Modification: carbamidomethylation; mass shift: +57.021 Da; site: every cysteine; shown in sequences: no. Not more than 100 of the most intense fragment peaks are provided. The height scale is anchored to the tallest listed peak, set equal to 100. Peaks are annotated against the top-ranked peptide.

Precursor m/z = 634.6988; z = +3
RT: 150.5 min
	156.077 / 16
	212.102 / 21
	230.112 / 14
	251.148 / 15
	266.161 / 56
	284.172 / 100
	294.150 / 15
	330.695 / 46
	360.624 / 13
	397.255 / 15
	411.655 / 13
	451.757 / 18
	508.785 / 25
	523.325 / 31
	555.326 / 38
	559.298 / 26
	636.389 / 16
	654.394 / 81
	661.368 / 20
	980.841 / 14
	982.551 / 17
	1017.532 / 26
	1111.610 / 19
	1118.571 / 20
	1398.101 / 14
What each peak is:
mz,ion
284.172,y2
397.255,y3
555.326,y5
654.394,y6
1111.610,y10
230.112,b2
266.161,y2-H2O
636.389,y6-H2O
212.102,b2-H2O
523.325,b5-H2O
661.368,b6-NH3
330.695,b6-H2O++
451.757,b8-H2O++
1017.532,b9-NH3
508.785,b9-H2O++
1118.571,b10-NH3
559.298,b10-H2O++
251.148,internal-HL
Rank 1: QTVLVHLENTIVSAIHK, good, 90%
Formula: C85H144N24O25
Calculated mass: 1901.0734 Da
Precursor mass error: +0.6 ppm
Intensity explained: 85%
Backbone bonds with an ion: 6 of 16
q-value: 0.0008
Protein match: Histone-like DNA-binding protein (Rmet_5558, Q1LBQ9)
Location: 64-80
Protein's organism: Cupriavidus metallidurans
Cleavage: one end was not made by the enzyme
Residues whose order the peaks leave open: Q1-T2, V3-L7, E8-I11, S13-A14, H16-K17

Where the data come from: The sample derives from Cupriavidus metallidurans CH34. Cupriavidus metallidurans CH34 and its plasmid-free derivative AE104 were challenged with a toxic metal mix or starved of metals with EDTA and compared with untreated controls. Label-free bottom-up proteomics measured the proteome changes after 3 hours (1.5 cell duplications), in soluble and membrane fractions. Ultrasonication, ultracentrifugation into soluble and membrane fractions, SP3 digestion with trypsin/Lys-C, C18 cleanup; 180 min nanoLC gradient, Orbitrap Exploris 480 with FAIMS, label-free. The sample: medium: Tris-buffered mineral salt medium with sodium gluconate. Proteins were cut into peptides with trypsin. The instrument in this experiment was Orbitrap Exploris 480; ions were fragmented by HCD.